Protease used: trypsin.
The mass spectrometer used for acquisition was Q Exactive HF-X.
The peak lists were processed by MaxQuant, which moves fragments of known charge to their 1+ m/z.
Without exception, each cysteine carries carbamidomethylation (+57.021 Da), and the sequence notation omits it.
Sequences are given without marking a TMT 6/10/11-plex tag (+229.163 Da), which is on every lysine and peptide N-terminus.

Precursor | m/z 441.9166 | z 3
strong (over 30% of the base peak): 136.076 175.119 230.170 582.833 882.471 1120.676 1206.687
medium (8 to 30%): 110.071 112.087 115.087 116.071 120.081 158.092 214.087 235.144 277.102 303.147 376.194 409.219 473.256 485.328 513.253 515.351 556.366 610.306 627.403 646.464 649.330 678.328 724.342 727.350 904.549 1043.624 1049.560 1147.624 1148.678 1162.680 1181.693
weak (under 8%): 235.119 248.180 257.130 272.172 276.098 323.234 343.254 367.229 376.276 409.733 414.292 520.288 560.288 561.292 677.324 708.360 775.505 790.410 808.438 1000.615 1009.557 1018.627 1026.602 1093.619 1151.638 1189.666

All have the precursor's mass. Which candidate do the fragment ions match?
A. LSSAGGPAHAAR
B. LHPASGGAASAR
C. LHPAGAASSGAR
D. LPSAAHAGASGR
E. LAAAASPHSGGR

Chosen: E (LAAAASPHSGGR).

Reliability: 99%
Interpreted peaks:
110.071: immonium H
112.087: immonium R-NH3
158.092: y1-NH3
175.119: y1
230.170: cleaved tag
257.130: y5²⁺
343.254: b1
376.194: y4
414.292: b2
485.328: b3
513.253: y5
556.366: b4
610.306: y6
627.403: b5